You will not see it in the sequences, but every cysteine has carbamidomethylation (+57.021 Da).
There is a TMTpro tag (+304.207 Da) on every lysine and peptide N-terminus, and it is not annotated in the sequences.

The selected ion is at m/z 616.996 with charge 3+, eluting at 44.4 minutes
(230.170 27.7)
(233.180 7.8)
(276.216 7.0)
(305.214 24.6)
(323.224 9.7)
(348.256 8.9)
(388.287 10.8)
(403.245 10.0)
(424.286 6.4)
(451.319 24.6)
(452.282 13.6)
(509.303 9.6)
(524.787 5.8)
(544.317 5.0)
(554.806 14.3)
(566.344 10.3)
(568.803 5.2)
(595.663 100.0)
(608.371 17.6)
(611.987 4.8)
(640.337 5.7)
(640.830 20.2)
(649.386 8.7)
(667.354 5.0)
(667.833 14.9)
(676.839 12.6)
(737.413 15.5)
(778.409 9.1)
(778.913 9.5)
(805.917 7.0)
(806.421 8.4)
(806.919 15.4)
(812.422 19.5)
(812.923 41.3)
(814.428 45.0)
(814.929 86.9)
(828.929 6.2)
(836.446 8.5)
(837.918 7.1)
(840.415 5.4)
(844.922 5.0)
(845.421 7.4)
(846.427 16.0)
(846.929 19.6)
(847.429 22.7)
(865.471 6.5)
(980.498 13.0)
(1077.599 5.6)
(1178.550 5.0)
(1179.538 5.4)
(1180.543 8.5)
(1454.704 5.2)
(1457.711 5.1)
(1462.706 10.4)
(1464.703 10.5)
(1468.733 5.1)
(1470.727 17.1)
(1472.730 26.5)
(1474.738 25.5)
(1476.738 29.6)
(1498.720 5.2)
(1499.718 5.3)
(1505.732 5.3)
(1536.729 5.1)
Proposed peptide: FGVEQDRM[Oxidation]DK (confidence 90%)
Modifications: oxidation on M8
Calculated mass: 1847.9697 Da
Intensity explained: 27%
Source protein: Src substrate cortactin (CTTN, Q14247)
Observed mass: 1847.966 Da
Order not shown by the fragments: none
Peak labels:
(230.170 27.7) <unknown>
(233.180 7.8) <unknown>
(276.216 7.0) <unknown>
(305.214 24.6) <intact tag>
(323.224 9.7) <unknown>
(348.256 8.9) <unknown>
(388.287 10.8) <unknown>
(403.245 10.0) <unknown>
(424.286 6.4) <a1>
(451.319 24.6) <y1>
(452.282 13.6) <b1>
(509.303 9.6) <b2>
(524.787 5.8) <unknown>
(544.317 5.0) <unknown>
(554.806 14.3) <unknown>
(566.344 10.3) <y2>
(568.803 5.2) <b7²⁺>
(595.663 100.0) <prec-CH4SO³⁺>
(608.371 17.6) <b3>
(611.987 4.8) <unknown>
(640.337 5.7) <unknown>
(640.830 20.2) <unknown>
(649.386 8.7) <y3-CH4SO>
(667.354 5.0) <unknown>
(667.833 14.9) <unknown>
(676.839 12.6) <unknown>
(737.413 15.5) <b4>
(778.409 9.1) <unknown>
(778.913 9.5) <unknown>
(805.917 7.0) <unknown>
(806.421 8.4) <unknown>
(806.919 15.4) <unknown>
(812.422 19.5) <unknown>
(812.923 41.3) <unknown>
(814.428 45.0) <unknown>
(814.929 86.9) <unknown>
(828.929 6.2) <unknown>
(836.446 8.5) <unknown>
(837.918 7.1) <unknown>
(840.415 5.4) <unknown>
(844.922 5.0) <unknown>
(845.421 7.4) <unknown>
(846.427 16.0) <unknown>
(846.929 19.6) <unknown>
(847.429 22.7) <unknown>
(865.471 6.5) <b5>
(980.498 13.0) <b6>
(1077.599 5.6) <unknown>
(1178.550 5.0) <unknown>
(1179.538 5.4) <unknown>
(1180.543 8.5) <unknown>
(1454.704 5.2) <unknown>
(1457.711 5.1) <unknown>
(1462.706 10.4) <unknown>
(1464.703 10.5) <unknown>
(1468.733 5.1) <unknown>
(1470.727 17.1) <unknown>
(1472.730 26.5) <unknown>
(1474.738 25.5) <unknown>
(1476.738 29.6) <unknown>
(1498.720 5.2) <unknown>
(1499.718 5.3) <unknown>
(1505.732 5.3) <unknown>
(1536.729 5.1) <unknown>

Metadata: Organism(s): Homo sapiens. Proteins were subjected to digestion with trypsin. Fragmentation by HCD; spectra measured on Orbitrap Exploris 480.